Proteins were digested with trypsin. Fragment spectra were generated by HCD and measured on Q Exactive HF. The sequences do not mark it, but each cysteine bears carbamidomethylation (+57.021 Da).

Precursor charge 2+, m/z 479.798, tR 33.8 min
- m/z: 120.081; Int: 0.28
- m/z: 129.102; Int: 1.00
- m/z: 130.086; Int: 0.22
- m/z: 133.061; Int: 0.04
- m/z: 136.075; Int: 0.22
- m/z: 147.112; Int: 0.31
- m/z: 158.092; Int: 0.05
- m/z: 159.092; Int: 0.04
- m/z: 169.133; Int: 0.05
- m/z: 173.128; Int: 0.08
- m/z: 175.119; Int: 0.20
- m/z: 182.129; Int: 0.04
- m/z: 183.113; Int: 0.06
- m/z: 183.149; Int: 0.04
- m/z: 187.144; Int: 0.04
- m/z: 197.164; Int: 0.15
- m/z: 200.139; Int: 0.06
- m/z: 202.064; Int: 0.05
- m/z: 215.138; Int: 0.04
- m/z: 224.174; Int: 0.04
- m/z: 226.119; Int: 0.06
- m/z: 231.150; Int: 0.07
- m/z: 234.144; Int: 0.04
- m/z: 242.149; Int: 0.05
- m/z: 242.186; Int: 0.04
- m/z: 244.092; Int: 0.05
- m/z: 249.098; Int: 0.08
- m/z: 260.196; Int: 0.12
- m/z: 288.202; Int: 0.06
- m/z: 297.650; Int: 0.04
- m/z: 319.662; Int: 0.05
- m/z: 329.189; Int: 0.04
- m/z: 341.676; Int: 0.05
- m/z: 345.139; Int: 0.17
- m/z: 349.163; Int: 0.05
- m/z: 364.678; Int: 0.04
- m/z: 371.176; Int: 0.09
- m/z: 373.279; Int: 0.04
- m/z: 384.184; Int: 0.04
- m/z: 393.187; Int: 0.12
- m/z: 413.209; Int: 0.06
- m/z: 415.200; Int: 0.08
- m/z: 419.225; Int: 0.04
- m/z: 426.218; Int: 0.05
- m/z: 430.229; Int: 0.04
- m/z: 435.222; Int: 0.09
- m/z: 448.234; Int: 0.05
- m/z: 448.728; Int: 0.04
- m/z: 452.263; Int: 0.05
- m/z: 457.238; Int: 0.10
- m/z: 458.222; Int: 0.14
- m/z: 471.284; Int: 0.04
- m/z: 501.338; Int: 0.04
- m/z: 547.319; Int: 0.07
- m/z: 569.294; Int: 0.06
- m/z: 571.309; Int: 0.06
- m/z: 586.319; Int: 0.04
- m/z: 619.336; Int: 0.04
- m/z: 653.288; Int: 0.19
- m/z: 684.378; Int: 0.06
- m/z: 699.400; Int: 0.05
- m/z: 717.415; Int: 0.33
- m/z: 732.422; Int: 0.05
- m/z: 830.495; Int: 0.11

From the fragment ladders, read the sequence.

Neutral precursor mass: 957.581 Da, from m/z 479.798 at charge 2+.

y series, C-terminal residue first, counted from water plus a proton (19.018):
y1 147.112: +128.094 = K
y2 260.196: +113.084 = L/I
y3 373.279: +113.083 = L/I
y4 501.338: +128.059 = Q
y6 717.415: +216.077 = a gap that may be D + T, or E + S (this step gives no order)
y7 830.495: +113.080 = L/I
From the final y ion to the whole peptide (MH+): 128.09 = K

b ions: N-terminus first, starting mass one proton (1.007):
b2 242.186: +241.179 = a gap that may be K + L/I (this step gives no order)
b(n) 586.319: +344.133 = a gap of unknown composition
b(n) 699.400: +113.081 = L/I
MH+ minus water minus the last b ion: 241.18 = a gap that may be K + L/I (this step gives no order)

That gives KL{216.077}QLLK; these steps do not settle the rest. Each L may be isoleucine.

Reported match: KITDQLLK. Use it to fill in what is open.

The gap of 216.077 is TD, calculated 216.075.
Its calculated mass is 957.586 Da, and the precursor gives 957.581.

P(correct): 99%
Fragment annotation: 129.102 is y(1)-H2O | 130.086 is y(1)-NH3 | 147.112 is y(1) | 224.174 is b(2)-H2O | 242.186 is b(2) | 260.196 is y(2) | 345.139 is TDQ internal | 373.279 is y(3) | 458.222 is ITDQ internal | 471.284 is prec-NH3(2+) | 501.338 is y(4) | 569.294 is b(5)-NH3 | 586.319 is b(5) | 699.400 is b(6) | 717.415 is y(6) | 830.495 is y(7)